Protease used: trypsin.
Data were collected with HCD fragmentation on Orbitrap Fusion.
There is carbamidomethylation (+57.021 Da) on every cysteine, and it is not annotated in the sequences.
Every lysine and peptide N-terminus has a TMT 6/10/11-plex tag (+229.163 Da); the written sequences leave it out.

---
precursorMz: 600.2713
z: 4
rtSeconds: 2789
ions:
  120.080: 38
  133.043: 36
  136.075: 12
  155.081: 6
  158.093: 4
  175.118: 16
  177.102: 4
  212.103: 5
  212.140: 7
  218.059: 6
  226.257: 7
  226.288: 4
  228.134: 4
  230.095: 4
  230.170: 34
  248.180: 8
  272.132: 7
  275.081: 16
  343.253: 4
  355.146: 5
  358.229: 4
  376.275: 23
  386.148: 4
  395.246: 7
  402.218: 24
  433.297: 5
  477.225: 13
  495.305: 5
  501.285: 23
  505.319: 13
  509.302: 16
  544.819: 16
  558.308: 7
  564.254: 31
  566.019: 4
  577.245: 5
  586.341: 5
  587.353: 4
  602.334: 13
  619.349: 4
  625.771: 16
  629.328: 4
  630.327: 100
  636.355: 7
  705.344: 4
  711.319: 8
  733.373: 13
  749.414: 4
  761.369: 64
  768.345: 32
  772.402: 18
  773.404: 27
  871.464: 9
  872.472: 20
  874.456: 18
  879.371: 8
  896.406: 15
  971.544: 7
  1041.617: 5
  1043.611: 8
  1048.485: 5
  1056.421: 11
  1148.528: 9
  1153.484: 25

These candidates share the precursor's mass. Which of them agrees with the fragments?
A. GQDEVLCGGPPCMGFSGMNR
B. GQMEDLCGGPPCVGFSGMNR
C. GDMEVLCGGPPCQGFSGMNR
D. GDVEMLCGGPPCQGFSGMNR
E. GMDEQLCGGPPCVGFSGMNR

Choice D (GDVEMLCGGPPCQGFSGMNR). The b and y ions that match come to 6 for A, 5 for B, 14 for C, 16 for D and 5 for E.

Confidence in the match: 99%
Marked peaks: {"y1": 175.118, "y4": 477.225, "y5": 564.254, "y6": 711.319, "y7": 768.345, "y8": 896.406, "y9": 1056.421, "y10": 1153.484, "y10(2+)": 577.245, "y11(2+)": 625.771, "b2": 402.218, "b3": 501.285, "b4": 630.327, "b5": 761.369, "b6": 874.456, "b9": 1148.528, "y1-17": 158.093, "y2-17": 272.132, "y8-17": 879.371, "a4": 602.334, "a5": 733.373, "internal-GP": 155.081, "internal-GGP": 212.103, "internal-CG": 218.059, "internal-CGG": 275.081, "internal-PCQ": 386.148, "immonium F": 120.080, "immonium C(cam)": 133.043, "whole tag": 230.170}